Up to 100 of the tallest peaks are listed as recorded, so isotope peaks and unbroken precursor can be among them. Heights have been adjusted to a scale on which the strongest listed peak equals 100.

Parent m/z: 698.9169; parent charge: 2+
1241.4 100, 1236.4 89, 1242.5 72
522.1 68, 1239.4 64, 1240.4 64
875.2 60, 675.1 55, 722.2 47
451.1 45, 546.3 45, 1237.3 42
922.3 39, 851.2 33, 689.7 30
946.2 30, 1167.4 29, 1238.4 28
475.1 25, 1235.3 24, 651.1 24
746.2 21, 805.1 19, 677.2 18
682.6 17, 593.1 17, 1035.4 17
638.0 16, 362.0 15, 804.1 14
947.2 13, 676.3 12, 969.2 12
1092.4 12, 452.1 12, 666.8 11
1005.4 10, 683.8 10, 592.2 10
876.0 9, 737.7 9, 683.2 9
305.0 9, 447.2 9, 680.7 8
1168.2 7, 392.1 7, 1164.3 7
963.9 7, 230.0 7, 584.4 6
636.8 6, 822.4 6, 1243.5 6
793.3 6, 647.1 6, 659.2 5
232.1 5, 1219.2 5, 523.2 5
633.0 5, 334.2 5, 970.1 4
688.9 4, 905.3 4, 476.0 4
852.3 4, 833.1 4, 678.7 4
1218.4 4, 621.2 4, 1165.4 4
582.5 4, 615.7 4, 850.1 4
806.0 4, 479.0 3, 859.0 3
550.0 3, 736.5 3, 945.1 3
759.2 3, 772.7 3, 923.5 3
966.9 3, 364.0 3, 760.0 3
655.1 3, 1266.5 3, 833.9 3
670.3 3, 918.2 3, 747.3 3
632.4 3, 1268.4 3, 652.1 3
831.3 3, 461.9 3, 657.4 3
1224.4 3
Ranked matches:
#1 [TMTpro]-GLAEAEAK[TMTpro] (99%)
Mods: a TMTpro tag on the N-terminus and a TMTpro tag on K8 | Elemental formula: C49[13C]14H107N11[15N]4O19 | Precursor mass error: -1.9 ppm | Bonds covered: 7 of 7 | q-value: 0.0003
Marked peaks:
y1 +K[TMTpro] 451.1
y2 +A 522.1
y3 +E 651.1
y4 +A 722.2
y5 +E 851.2
y6 +A 922.3
y7 +L 1035.4
b1 +[TMTpro]-G 362.0
b2 +L 475.1
b3 +A 546.3
b4 +E 675.1
b5 +A 746.2
b6 +E 875.2
b7 +A 946.2
y6-NH3 905.3
a2 447.2
p-H2O²⁺ 689.7
y1 13C 452.1
b2 13C 476.0
y2 13C 523.2
y3 13C 652.1
b4 13C 676.3
b5 13C 747.3
y5 13C 852.3
b6 13C 876.0
y6 13C 923.5
b7 13C 947.2

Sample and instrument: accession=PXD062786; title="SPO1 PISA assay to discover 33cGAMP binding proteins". Species of origin: Bacillus phage SPO1. Sample details: material: phage-infected cell lysate; extract: soluble protein after heat treatment (PISA); multiplexed conditions: buffer control, 3′3′-cGAMP 200 µM, 3′3′-cGG 200 µM; heat gradient 48–58 °C. Protease used: trypsin. Instrument: Orbitrap Eclipse (fragmentation by CID). Fragment m/z values are accurate only to about 0.5.